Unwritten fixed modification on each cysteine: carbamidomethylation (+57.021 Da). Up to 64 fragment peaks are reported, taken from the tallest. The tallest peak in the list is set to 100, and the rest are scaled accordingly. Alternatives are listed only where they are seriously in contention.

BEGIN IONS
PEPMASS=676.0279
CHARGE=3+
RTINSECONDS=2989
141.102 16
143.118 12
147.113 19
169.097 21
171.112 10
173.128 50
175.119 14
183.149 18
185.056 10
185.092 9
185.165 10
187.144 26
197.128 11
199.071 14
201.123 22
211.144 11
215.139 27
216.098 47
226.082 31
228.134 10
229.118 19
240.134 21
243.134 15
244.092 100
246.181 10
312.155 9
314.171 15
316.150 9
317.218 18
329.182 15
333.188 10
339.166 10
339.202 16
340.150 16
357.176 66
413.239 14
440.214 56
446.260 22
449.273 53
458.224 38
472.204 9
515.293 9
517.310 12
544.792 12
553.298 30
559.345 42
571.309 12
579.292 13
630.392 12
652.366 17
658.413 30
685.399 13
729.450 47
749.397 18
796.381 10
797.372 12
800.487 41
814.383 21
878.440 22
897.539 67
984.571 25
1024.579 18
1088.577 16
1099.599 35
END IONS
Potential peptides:
#1 NELTINELDSPAAVLEAVK: 0.99
Modifications: none
Molecular formula: C88H148N22O32
Calculated monoisotopic mass: 2025.0630 Da
Share of listed intensity explained: 75%
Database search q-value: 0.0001
Species: Acetivibrio thermocellus
Precursor neutral mass: 2025.062 Da
Peaks accounted for: 141.102 internal-PA-CO, 143.118 internal-AV-CO, 147.113 y1, 169.097 internal-PA, 171.112 internal-AV, 185.092 internal-SP, 187.144 internal-LT-CO, 197.128 internal-LT-H2O, 215.139 internal-LT, 216.098 a2, 226.082 b2-H2O, 228.134 internal-IN, 229.118 internal-LD, 240.134 internal-PAA, 243.134 internal-EL, 244.092 b2, 246.181 y2, 314.171 internal-LEA, 317.218 y3, 329.182 a3, 339.166 b3-H2O, 339.202 internal-PAAV, 340.150 b3-NH3, 357.176 b3, 413.239 internal-AVLE, 440.214 b4-H2O, 446.260 y4, 449.273 y9++, 458.224 b4, 472.204 internal-NELD, 553.298 b5-H2O, 559.345 y5, 571.309 b5, 658.413 y6, 729.450 y7, 796.381 b7-H2O, 797.372 b7-NH3, 800.487 y8, 897.539 y9, 984.571 y10, 1099.599 y11
Another precursor seems to contribute: SIDTSMGFTPLEGLVM(ox)GTR, charge 3, m/z 676.67; its peaks: 175.119 y1, 201.123 b2, 316.150 b3, 333.188 y3, 579.292 y5, 749.397 y7, 878.440 y8, 1088.577 y10

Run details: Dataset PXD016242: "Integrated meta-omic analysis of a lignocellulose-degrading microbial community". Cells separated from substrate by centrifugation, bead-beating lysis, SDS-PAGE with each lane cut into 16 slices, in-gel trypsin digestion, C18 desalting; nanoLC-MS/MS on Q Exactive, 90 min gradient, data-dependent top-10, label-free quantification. Conditions of this sample: organism: SEM1b microbial consortium (Ruminiclostridium thermocellum, Coprothermobacter proteolyticus, Methanothermobacter thermautotrophicus and others); material: cells from culture; medium: spruce cellulose medium; time: 13 h. The proteins were cleaved with trypsin. Instrument and fragmentation method: Q Exactive, HCD.